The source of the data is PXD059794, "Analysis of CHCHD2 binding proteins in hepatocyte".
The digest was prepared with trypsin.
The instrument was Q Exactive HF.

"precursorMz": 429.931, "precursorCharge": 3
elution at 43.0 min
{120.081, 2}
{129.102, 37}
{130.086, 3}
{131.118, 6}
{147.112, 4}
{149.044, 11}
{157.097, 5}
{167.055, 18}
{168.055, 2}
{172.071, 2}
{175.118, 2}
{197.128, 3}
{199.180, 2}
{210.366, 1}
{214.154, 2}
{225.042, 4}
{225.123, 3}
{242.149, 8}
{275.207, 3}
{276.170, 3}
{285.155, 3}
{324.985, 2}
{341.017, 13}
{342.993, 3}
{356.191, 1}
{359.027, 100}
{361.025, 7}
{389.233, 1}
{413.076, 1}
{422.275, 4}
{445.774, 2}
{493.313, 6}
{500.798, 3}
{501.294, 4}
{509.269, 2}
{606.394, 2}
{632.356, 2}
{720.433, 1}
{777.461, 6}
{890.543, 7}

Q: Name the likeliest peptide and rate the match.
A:
1. GVLQLGNIAFKK	high

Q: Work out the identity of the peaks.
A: 120.081 -> immonium F, 129.102 -> a2, 130.086 -> y1-NH3, 147.112 -> y1, 157.097 -> b2, 275.207 -> y2, 285.155 -> int LGN, 356.191 -> int GNIA, 389.233 -> y7++, 422.275 -> y3, 445.774 -> y8++, 493.313 -> y4, 501.294 -> y9-NH3++, 606.394 -> y5, 720.433 -> y6, 777.461 -> y7, 890.543 -> y8

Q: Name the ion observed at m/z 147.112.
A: It is y1 at m/z 147.112: the last residue (K), charge 1+.

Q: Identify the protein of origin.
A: Myosin-9 (Myh9, Q8VDD5), residues 345 to 356.